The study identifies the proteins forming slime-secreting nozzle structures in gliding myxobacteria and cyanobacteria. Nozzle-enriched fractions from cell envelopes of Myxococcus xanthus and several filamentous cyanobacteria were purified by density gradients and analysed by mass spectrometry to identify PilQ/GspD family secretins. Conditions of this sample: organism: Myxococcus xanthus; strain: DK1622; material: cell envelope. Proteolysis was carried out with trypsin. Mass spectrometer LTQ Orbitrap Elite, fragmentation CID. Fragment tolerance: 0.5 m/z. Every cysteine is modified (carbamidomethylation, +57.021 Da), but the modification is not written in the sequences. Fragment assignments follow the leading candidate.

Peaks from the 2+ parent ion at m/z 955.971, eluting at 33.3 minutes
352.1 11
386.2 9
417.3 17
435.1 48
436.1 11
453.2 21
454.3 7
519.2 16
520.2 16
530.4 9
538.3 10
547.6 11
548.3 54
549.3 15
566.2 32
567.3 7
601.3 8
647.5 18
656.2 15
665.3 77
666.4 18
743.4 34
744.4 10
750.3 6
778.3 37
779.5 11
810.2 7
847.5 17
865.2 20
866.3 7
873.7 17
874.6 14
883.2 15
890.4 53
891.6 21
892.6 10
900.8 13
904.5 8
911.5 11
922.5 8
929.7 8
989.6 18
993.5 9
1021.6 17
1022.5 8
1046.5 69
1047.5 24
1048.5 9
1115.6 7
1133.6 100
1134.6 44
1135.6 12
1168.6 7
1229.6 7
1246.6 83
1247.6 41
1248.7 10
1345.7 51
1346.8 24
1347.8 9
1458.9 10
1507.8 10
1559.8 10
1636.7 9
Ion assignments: 519.2 = y4, 656.2 = y5, 743.4 = y6, 890.4 = y7, 989.6 = y8, 1046.5 = y9, 1133.6 = y10, 1246.6 = y11, 1345.7 = y12, 1458.9 = y13, 1559.8 = y14, 873.7 = y16(2+), 352.1 = b3, 453.2 = b4, 566.2 = b5, 665.3 = b6, 778.3 = b7, 922.5 = b9, 1021.6 = b10, 1168.6 = b11, 1507.8 = b14, 1636.7 = b15, 883.2 = b16(2+), 386.2 = y3-H2O, 1115.6 = y10-H2O, 1229.6 = y11-NH3, 435.1 = b4-H2O, 548.3 = b5-H2O, 647.5 = b6-H2O, 847.5 = b8-H2O, 904.5 = b9-H2O, 538.3 = a5, 750.3 = a7, 993.5 = a10, 436.1 = b4-H2O iso1, 454.3 = b4 iso1, 549.3 = b5-H2O iso1, 666.4 = b6 iso1, 744.4 = y6 iso1, 779.5 = b7 iso1, 891.6 = y7 iso1, 1022.5 = b10 iso1, 1047.5 = y9 iso1, 1134.6 = y10 iso1, 1247.6 = y11 iso1, 1346.8 = y12 iso1
Candidate sequences:
- (+27.99)-HGETIVLSGVFSHDEQK 85%
PTMs: formylation on the N-terminus; Molecular formula: C83H127N23O29; Calculated mass: 1909.9170 Da; Explained intensity: 85%; Bonds covered: 15 of 16; Source protein: Protein transporter, outer bacterial membrane secretin (Secretin) family (MXAN_3106, Q1D7R4); Residues: 396-412; Residues whose order the peaks leave open: G2-E3